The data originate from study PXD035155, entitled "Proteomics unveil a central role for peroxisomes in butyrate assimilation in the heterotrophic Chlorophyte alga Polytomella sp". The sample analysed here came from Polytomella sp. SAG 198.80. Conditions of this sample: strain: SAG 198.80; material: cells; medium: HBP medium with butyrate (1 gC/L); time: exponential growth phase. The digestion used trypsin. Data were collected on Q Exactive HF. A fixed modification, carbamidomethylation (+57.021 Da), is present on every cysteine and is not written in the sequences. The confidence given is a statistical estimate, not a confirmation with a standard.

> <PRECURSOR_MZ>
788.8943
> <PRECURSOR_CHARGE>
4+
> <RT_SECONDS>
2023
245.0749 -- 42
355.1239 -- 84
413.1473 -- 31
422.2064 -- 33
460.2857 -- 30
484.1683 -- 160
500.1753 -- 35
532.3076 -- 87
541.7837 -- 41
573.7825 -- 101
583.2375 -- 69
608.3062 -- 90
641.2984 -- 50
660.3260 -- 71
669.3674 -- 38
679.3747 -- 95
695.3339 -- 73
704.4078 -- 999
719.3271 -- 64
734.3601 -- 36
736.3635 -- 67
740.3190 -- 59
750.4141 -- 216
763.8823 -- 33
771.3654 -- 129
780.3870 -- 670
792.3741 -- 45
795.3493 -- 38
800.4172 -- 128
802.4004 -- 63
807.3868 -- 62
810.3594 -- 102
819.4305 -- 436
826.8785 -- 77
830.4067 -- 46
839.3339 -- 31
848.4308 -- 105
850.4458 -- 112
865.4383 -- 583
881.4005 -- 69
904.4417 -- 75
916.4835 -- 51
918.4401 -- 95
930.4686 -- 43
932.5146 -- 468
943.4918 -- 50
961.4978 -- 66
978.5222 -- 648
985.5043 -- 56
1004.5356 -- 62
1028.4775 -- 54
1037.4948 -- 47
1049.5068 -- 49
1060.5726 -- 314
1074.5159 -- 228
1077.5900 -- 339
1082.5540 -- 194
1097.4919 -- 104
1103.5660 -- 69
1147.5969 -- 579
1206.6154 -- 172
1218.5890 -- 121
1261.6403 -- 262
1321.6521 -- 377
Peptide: AVQDNKFDGVKPNIVAYFPGQGAQSVGM[Oxidation]AK
Confidence: high
Molecular formula: C140H218N38O43S | Precursor mass error: -8.9 ppm | Backbone bonds with an ion: 9 of 29 | Protein: Malonyl-CoA:ACP transacylase (MAT) domain-containing protein (PPAR00522_LOCUS7849, A0A6U0V705) | Neutral mass: 3151.548 Da | Order not shown by the fragments: A1-D8, G9-V10, K11-Y17, G20-G22, S25-V26, G27-K30
What each peak is: {"422.2064": "y(4)", "541.7837": "y(12)-64^2", "573.7825": "y(12)^2", "608.3062": "y(6)", "719.3271": "y(7)-17", "736.3635": "y(7)", "807.3868": "y(8)", "918.4401": "b(8)", "930.4686": "b(17)^2", "985.5043": "y(11)-64", "1049.5068": "y(11)", "1074.5159": "b(10)", "1082.5540": "y(12)-64"}